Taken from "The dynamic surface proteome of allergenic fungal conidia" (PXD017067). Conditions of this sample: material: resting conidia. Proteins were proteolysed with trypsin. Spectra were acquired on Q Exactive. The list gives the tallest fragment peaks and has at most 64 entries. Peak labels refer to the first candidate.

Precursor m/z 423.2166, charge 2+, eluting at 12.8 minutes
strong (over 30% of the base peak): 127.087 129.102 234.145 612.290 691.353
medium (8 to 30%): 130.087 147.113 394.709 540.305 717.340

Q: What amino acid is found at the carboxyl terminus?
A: Lysine, symbol K.

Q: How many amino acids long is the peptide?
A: Residues: 7.

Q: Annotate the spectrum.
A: 147.113 y(1), 234.145 y(2), 691.353 y(5), 394.709 y(6) 2+, 612.290 b(5), 129.102 y(1)-H2O, 130.087 y(1)-NH3, 127.087 a(2)

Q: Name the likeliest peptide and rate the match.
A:
* GPWRDSK (0.99)

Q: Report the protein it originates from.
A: FAD-linked oxidoreductase fmqD (fmqD, Q4WLW6, Aspergillus fumigatus), residues 405 to 411.